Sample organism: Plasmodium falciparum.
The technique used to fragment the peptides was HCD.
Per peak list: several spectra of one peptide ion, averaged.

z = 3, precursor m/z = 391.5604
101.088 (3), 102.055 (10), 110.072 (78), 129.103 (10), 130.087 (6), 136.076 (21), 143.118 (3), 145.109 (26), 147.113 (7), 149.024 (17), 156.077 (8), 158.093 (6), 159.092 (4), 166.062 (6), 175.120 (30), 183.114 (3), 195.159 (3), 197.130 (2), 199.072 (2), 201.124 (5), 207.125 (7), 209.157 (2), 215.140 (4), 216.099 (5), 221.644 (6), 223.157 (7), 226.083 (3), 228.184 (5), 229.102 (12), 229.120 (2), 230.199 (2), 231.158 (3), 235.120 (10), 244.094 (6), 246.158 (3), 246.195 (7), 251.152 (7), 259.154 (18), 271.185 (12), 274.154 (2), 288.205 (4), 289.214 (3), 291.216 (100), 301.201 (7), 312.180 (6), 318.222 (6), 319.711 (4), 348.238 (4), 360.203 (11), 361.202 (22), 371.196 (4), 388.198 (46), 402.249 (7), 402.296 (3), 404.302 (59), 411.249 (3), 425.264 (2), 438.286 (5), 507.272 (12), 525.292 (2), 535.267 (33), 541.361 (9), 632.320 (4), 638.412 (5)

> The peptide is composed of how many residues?
7 residues in total.

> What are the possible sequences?
(itraq4)-NEFPHLK(itraq4)
Confidence in the match: secure

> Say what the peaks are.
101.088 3 none
102.055 10 E immonium
110.072 78 H immonium
129.103 10 none
130.087 6 none
136.076 21 none
143.118 3 none
145.109 26 cleaved tag
147.113 7 none
149.024 17 none
156.077 8 none
158.093 6 none
159.092 4 none
166.062 6 none
175.120 30 none
183.114 3 none
195.159 3 none
197.130 2 none
199.072 2 none
201.124 5 none
207.125 7 internal-PH-CO
209.157 2 none
215.140 4 none
216.099 5 none
221.644 6 none
223.157 7 internal-HL-CO
226.083 3 none
228.184 5 none
229.102 12 none
229.120 2 none
230.199 2 none
231.158 3 a1+
235.120 10 internal-PH
244.094 6 none
246.158 3 none
246.195 7 none
251.152 7 internal-HL
259.154 18 b1+
271.185 12 y3++
274.154 2 none
288.205 4 none
289.214 3 none
291.216 100 y1+
301.201 7 none
312.180 6 none
318.222 6 none
319.711 4 y4++
348.238 4 none
360.203 11 a2+
361.202 22 none
371.196 4 none
388.198 46 b2+
402.249 7 none
402.296 3 none
404.302 59 y2+
411.249 3 none
425.264 2 none
438.286 5 none
507.272 12 a3+
525.292 2 none
535.267 33 b3+
541.361 9 y3+
632.320 4 b4+
638.412 5 y4+

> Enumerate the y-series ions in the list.
y1, y2, y3 and y4.